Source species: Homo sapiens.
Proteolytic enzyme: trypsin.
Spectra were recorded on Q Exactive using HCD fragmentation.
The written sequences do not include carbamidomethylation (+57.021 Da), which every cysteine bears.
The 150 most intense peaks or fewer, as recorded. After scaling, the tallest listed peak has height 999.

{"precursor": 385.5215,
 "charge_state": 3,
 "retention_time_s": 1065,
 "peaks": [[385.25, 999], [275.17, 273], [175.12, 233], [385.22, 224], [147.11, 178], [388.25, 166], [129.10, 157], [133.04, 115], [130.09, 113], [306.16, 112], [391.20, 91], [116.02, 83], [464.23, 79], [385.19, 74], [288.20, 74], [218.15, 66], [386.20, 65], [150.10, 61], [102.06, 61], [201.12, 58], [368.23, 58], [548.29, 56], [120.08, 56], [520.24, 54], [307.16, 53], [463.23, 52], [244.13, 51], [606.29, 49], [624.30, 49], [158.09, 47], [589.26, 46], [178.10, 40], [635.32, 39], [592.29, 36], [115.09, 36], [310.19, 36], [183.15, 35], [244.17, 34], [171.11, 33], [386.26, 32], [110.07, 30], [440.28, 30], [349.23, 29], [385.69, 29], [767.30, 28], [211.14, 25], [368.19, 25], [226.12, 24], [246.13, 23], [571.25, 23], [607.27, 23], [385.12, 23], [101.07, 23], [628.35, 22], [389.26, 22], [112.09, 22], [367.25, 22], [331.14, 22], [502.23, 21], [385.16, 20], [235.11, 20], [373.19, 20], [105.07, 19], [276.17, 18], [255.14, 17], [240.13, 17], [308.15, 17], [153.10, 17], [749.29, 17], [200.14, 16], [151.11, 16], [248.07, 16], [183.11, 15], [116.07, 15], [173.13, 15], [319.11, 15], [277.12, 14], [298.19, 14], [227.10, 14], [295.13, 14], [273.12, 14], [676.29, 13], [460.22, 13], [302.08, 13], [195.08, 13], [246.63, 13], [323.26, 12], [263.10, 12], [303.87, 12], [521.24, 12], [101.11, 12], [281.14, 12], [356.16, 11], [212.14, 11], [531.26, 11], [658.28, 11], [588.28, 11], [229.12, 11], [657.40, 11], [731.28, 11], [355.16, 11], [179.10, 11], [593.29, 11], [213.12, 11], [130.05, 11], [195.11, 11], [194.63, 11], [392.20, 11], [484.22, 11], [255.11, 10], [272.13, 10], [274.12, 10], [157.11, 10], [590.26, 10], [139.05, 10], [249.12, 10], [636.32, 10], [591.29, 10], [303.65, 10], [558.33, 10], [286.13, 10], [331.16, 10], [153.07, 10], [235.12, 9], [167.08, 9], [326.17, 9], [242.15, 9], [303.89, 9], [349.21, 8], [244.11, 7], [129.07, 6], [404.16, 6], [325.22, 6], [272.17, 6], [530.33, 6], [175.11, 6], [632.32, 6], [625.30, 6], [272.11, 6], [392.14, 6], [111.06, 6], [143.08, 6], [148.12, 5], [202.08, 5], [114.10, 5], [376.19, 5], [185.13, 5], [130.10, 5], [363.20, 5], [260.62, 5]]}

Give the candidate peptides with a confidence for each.
KDFESCLGAK
Assignment confidence: near certain

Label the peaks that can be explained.
* 275.17 = y(3)
* 147.11 = y(1)
* 388.25 = y(4)
* 129.10 = y(1)-H2O
* 133.04 = immonium C(cam)
* 130.09 = y(1)-NH3
* 391.20 = b(3)
* 218.15 = y(2)
* 102.06 = immonium E
* 201.12 = y(2)-NH3
* 548.29 = y(5)
* 120.08 = immonium F
* 520.24 = b(4)
* 244.13 = b(2)
* 589.26 = b(5)-H2O
* 635.32 = y(6)
* 767.30 = b(6)
* 226.12 = b(2)-H2O
* 607.27 = b(5)
* 389.26 = y(4)+i
* 331.14 = int CLG
* 502.23 = b(4)-H2O
* 373.19 = b(3)-H2O
* 276.17 = y(3)+i
* 749.29 = b(6)-H2O
* 200.14 = y(2)-H2O
* 227.10 = b(2)-NH3
* 295.13 = b(5)-H2O(2+)
* 521.24 = b(4)+i
* 101.11 = a(1)
* 531.26 = y(5)-NH3
* 194.63 = y(4)(2+)
* 392.20 = b(3)+i
* 590.26 = b(5)-H2O+i
* 636.32 = y(6)+i
* 242.15 = int LGA
* 392.14 = int DFE
* 148.12 = y(1)+i
* 130.10 = y(1)-H2O+i
* 363.20 = a(3)
* 260.62 = b(4)(2+)

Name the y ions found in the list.
y1, y2, y3, y4, y5 and y6.